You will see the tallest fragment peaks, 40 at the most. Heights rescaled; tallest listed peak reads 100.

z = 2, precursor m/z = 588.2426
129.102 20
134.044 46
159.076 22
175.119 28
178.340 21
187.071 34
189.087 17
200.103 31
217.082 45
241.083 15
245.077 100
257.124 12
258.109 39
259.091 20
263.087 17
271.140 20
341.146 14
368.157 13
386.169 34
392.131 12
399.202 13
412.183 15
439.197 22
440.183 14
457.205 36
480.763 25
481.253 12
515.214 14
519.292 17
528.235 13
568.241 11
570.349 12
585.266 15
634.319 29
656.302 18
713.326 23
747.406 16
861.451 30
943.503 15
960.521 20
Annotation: 134.04 = y1, 263.09 = y2, 392.13 = y3, 187.07 = b2, 258.11 = b3, 386.17 = b4, 457.21 = b5, 528.24 = b6, 585.27 = b7, 656.30 = b8, 713.33 = b9, 245.08 = y2-H2O, 368.16 = b4-H2O, 439.20 = b5-H2O, 440.18 = b5-NH3, 568.24 = b7-NH3, 159.08 = a2, 200.10 = internal AQ, 241.08 = internal EE-H2O, 257.12 = internal AGAG, 259.09 = internal EE, 271.14 = internal AAQ
Shortlist:
- DAAQAAGAGAEED [0.99]
Modifications: none | Chemical formula: C45H70N14O23 | Calculated mass: 1174.4738 Da | Source protein: T-complex protein 1 subunit theta (CCT8, Q94K05) | Position in protein: 537-549 | Order not shown by the fragments: D1-A2

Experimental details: Species sampled: Arabidopsis thaliana. The protease used was trypsin. Peptides were fragmented with HCD and the spectra were recorded on Orbitrap Fusion Lumos.